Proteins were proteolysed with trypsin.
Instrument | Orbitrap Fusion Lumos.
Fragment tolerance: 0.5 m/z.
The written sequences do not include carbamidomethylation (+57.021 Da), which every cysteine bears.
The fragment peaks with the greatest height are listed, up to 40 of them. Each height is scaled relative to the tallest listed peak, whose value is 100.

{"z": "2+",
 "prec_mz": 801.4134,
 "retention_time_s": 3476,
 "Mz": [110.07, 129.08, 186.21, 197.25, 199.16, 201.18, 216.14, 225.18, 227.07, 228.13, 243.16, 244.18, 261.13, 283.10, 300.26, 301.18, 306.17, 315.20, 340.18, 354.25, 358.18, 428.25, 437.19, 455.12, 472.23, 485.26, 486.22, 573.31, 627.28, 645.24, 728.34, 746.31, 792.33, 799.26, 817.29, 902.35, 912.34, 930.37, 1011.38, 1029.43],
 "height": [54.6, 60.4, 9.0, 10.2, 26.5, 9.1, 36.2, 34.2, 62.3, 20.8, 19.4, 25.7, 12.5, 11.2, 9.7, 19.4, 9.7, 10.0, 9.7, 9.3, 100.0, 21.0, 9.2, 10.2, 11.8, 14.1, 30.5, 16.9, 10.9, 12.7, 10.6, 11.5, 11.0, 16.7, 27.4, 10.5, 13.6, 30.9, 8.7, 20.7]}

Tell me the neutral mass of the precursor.
Neutral mass: 1600.812 Da; formula: (m/z − 1.00728) × 2.

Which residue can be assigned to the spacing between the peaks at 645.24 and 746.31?
Subtraction gives 101.07, which matches the residue mass of threonine (T) (101.05).

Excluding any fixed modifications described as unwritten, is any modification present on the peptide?
Yes. On the peptide: oxidation to kynurenine on W5.

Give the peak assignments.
{"b2": 225.18, "y2-H2O": 243.16, "y2": 261.13, "y3-H2O": 340.18, "b3": 354.25, "y3": 358.18, "b4-H2O": 437.19, "b4": 455.12, "y4": 486.22, "y5": 573.31, "b5-H2O": 627.28, "b5": 645.24, "b6-H2O": 728.34, "b6": 746.31, "p-H2O(2+)": 792.33, "b7-H2O": 799.26, "b7": 817.29, "b8-H2O": 912.34, "b8": 930.37, "b9-H2O": 1011.38, "b9": 1029.43}

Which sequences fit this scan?
HSETW(+3.99)TALVSKPEL
Match probability: 90%

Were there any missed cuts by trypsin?
None.